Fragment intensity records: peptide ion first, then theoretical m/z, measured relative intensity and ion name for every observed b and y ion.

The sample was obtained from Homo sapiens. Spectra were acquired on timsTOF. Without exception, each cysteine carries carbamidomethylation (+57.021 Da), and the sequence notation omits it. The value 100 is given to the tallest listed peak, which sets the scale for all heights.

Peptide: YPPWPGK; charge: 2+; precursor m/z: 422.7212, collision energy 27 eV
204.134, 86.3 (y2); 301.187, 61.1 (y3); 487.266, 59.0 (y4); 584.319, 100.0 (y5); 681.372, 51.1 (y6)

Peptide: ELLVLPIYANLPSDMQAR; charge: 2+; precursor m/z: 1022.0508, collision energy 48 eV
243.134, 37.3 (b2); 356.218, 100.0 (b3); 374.215, 44.1 (y3); 455.286, 50.0 (b4); 505.255, 41.7 (y4)
568.370, 45.6 (b5); 665.423, 12.3 (b6); 707.314, 21.1 (y6); 778.507, 22.5 (b7); 804.367, 75.0 (y7)
917.451, 37.3 (y8); 941.571, 8.8 (b8); 1012.608, 13.7 (b9); 1031.494, 16.2 (y9); 1102.531, 19.6 (y10)
1126.651, 21.6 (b10); 1239.735, 9.3 (b11); 1265.594, 5.4 (y11); 1475.731, 15.2 (y13)

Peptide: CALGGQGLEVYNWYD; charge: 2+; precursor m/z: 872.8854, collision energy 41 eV
297.108, 100.0 (y2); 345.159, 57.4 (b3); 402.181, 47.5 (b4); 459.202, 44.3 (b5); 483.187, 53.3 (y3)
587.261, 53.3 (b6); 597.230, 63.9 (y4); 644.282, 21.3 (b7); 757.366, 50.8 (b8); 760.294, 46.7 (y5)
886.409, 68.8 (b9); 985.477, 22.9 (b10); 1148.541, 18.0 (b11); 1158.510, 63.1 (y9); 1262.583, 52.4 (b12)